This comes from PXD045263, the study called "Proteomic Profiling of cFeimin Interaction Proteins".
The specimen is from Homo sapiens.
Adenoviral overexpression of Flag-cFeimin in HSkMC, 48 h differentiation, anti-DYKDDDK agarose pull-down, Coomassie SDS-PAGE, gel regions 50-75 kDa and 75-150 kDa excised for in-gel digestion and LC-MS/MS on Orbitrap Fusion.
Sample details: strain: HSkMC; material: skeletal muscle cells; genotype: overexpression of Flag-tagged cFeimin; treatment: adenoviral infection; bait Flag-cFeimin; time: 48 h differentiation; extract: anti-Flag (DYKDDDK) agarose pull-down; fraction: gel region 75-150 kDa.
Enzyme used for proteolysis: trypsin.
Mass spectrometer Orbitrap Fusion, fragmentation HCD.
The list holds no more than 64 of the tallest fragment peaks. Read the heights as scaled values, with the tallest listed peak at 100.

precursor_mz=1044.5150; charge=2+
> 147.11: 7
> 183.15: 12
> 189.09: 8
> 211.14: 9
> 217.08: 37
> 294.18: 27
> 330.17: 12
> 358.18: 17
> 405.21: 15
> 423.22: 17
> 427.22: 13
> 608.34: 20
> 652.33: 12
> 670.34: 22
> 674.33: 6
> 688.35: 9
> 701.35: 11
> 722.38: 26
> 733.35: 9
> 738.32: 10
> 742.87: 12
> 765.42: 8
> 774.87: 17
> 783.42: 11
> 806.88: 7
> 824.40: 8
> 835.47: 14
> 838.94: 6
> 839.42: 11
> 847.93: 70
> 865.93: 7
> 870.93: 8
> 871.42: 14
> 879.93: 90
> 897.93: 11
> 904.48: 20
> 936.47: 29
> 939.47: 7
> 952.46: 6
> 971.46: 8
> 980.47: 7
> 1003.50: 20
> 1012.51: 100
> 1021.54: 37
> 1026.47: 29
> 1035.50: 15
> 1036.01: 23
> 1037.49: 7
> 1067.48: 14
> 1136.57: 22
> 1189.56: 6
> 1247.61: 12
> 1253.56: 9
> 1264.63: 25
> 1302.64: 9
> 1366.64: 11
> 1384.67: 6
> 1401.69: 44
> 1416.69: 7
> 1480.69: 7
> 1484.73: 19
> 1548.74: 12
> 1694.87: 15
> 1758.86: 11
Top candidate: SELPIM(ox)HQDWLNGKEFK
Probability: 99%
Mods: oxidation on M6 | Precursor error: +0.4 ppm | Explained intensity: 84% | Measured neutral mass: 2087.015 Da | Peptide ends: one end was not made by the enzyme
Labelled peaks: {"147.11": "y1", "294.18": "y2", "423.22": "y3", "608.34": "y5", "722.38": "y6", "835.47": "y7", "1021.54": "y8", "1136.57": "y9", "1264.63": "y10", "1401.69": "y11", "701.35": "y11^2+", "1548.74": "y12", "774.87": "y12^2+", "1758.86": "y14", "879.93": "y14^2+", "936.47": "y15^2+", "217.08": "b2", "330.17": "b3", "427.22": "b4", "824.40": "b7", "952.46": "b8", "1067.48": "b9", "1253.56": "b10", "1366.64": "b11", "1480.69": "b12", "897.93": "b15^2+", "971.46": "b16^2+", "405.21": "y3-H2O", "1247.61": "y10-NH3", "1384.67": "y11-NH3", "1484.73": "y12-CH4SO", "742.87": "y12-CH4SO^2+", "1694.87": "y14-CH4SO", "847.93": "y14-CH4SO^2+", "870.93": "y14-H2O^2+", "871.42": "y14-NH3^2+", "904.48": "y15-CH4SO^2+", "1189.56": "b10-CH4SO", "1302.64": "b11-CH4SO", "1416.69": "b12-CH4SO", "189.09": "a2", "1012.51": "prec-CH4SO^2+", "1035.50": "prec-H2O^2+", "1036.01": "prec-NH3^2+", "183.15": "LP-CO internal", "211.14": "LP internal", "358.18": "PIM(ox) internal", "738.32": "PIM(ox)HQD internal"}